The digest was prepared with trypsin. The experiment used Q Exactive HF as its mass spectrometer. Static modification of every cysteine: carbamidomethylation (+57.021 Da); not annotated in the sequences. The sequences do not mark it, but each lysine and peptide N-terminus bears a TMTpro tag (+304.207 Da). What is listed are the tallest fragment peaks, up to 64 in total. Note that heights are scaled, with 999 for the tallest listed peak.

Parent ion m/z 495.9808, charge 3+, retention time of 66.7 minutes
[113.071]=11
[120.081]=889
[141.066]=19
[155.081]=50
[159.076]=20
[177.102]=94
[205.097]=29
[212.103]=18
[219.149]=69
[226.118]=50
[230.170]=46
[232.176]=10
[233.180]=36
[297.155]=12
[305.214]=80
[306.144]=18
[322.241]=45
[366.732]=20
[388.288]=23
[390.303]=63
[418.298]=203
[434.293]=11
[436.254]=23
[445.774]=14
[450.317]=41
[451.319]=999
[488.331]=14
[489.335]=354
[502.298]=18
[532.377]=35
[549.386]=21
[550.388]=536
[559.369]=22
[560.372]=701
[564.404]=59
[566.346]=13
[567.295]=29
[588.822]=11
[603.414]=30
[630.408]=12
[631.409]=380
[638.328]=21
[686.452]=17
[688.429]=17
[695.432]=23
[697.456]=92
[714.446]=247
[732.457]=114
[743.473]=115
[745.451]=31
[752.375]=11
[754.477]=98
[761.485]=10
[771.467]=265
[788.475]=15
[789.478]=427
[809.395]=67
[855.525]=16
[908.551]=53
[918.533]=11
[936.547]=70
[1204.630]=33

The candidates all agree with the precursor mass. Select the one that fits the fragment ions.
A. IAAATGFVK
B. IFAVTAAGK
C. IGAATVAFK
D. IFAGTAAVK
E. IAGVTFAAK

Choice A, IAAATGFVK. Matched b and y ions by option: 12 for A, 2 for B, 2 for C, 4 for D and 3 for E.

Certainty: very strong, 99%
Explained peaks: y1 = 451.32; y2 = 550.39; y3 = 697.46; y4 = 754.48; y5 = 855.53; b1 = 418.30; b2 = 489.34; b3 = 560.37; b4 = 631.41; b5 = 732.46; b6 = 789.48; b7 = 936.55; y1-NH3 = 434.29; y6-H2O = 908.55; b5-H2O = 714.45; b6-H2O = 771.47; b7-H2O = 918.53; a1 = 390.30; a3 = 532.38; a4 = 603.41; a6 = 761.49; internal TG-H2O = 141.07; internal TG = 159.08; internal GF-CO = 177.10; internal GF = 205.10; internal TGF = 306.14; immonium F = 120.08; cleaved tag = 305.21